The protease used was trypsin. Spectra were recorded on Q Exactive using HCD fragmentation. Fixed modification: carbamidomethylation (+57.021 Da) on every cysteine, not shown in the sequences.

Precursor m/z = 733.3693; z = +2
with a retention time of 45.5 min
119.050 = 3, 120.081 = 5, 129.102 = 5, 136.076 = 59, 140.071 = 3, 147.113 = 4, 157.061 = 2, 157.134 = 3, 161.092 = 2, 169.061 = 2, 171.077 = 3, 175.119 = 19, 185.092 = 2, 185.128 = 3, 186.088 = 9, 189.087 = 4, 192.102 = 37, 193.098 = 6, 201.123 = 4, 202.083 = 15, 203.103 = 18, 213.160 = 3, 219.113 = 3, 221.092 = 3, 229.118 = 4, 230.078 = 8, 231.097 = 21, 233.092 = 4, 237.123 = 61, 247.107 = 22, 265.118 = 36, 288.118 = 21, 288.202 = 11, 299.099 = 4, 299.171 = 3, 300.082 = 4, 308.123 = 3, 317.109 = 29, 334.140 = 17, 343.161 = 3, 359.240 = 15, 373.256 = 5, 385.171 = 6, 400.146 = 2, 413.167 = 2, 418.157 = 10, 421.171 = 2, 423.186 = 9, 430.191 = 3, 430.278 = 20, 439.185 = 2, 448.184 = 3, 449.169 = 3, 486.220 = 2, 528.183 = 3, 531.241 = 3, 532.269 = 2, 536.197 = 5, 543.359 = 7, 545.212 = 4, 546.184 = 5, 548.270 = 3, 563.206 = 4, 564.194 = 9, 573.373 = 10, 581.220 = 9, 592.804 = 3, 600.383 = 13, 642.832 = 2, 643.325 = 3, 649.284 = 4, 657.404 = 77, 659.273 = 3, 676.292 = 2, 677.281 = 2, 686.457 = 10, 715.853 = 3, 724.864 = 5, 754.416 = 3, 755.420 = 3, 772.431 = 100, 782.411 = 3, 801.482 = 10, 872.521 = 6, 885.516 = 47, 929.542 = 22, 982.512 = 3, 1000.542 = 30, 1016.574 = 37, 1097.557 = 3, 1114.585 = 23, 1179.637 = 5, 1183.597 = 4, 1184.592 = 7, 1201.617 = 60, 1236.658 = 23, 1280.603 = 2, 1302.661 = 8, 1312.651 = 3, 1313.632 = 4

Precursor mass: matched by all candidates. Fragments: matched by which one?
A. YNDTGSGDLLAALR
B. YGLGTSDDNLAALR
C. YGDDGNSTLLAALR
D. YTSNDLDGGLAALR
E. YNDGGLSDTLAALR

The answer is D. Tally of matched b and y ions: 6 for A, 9 for B, 7 for C, 15 for D and 7 for E.

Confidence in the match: confident
Interpreted peaks: y1 at 175.119, y2 at 288.202, y3 at 359.240, y4 at 430.278, y5 at 543.359, y6 at 600.383, y7 at 657.404, y8 at 772.431, y9 at 885.516, y10 at 1000.542, y11 at 1114.585, y12 at 1201.617, y13 at 1302.661, b2 at 265.118, b5 at 581.220, y8-18 at 754.416, y11-17 at 1097.557, y12-18 at 1183.597, y12-17 at 1184.592, y12-17^2 at 592.804, y13-18^2 at 642.832, y13-17^2 at 643.325, b2-18 at 247.107, b3-18 at 334.140, b4-18 at 448.184, b4-17 at 449.169, b5-18 at 563.206, b5-17 at 564.194, b6-18 at 676.292, b6-17 at 677.281, a2 at 237.123, int(LA-28) at 157.134, int(TS-28) at 161.092, int(TS-18) at 171.077, int(LA) at 185.128, int(TS) at 189.087, int(DL-28) at 201.123, int(SN) at 202.083, int(DL) at 229.118, int(ND) at 230.078, int(SND-18) at 299.099, int(GGLA) at 299.171, int(SND) at 317.109, int(NDL) at 343.161, int(TSND) at 418.157, int(SNDL) at 430.191, immonium Y at 136.076
Likely also present: TEGYSGADISIVVR [z=2] - b2 at 231.097, b3 at 288.118, y3 at 373.256, y5 at 573.373, y6 at 686.457, y7 at 801.482, y8 at 872.521, y9 at 929.542, y10 at 1016.574, y11 at 1179.637, y12 at 1236.658